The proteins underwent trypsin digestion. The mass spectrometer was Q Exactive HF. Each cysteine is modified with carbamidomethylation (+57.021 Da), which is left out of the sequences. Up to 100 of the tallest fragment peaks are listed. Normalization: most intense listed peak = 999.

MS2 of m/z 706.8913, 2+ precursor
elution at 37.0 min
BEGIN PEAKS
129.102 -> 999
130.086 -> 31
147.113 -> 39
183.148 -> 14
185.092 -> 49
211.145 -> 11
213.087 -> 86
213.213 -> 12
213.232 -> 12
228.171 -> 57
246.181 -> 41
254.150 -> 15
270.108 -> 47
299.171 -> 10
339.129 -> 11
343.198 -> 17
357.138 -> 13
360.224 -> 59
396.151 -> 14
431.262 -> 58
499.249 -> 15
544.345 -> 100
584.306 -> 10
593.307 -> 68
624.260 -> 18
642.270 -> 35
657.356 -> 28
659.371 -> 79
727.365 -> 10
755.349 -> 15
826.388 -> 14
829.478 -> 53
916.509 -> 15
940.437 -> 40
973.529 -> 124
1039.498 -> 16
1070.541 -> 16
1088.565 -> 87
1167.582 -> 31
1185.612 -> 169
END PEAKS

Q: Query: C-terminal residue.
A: Lysine (K)

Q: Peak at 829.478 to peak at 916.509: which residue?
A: The peaks are 87.031 apart, matching serine (S) with residue mass 87.032.

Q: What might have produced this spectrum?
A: VKPDGSGIDLANVK
Conf.: 0.99
Also possible: none

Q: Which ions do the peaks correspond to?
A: y1-H2O+ at 129.102 | y1-NH3+ at 130.086 | y1+ at 147.113 | int PD-CO at 185.092 | b2-NH3+ at 211.145 | int PD at 213.087 | b2+ at 228.171 | y2+ at 246.181 | int PDG at 270.108 | int LAN at 299.171 | y3-NH3+ at 343.198 | int PDGS at 357.138 | y3+ at 360.224 | y4+ at 431.262 | y5+ at 544.345 | b6+ at 584.306 | y12++ at 593.307 | y13++ at 657.356 | y6+ at 659.371 | y8+ at 829.478 | y9+ at 916.509 | y10+ at 973.529 | y11-H2O+ at 1070.541 | y11+ at 1088.565 | y12+ at 1185.612

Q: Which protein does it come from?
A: Electron transfer flavoprotein subunit beta (SAMN04488557_3624, A0A1I7NU64, Hyphomicrobium facile), residues 64 to 77; the same sequence is also encoded elsewhere (other genes: 1).

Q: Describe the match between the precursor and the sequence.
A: Theoretical m/z = 706.8908, thus error = +0.7 ppm.

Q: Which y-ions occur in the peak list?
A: y1, y2, y3, y4, y5, y6, y8, y9, y10, y11, y12 and y13.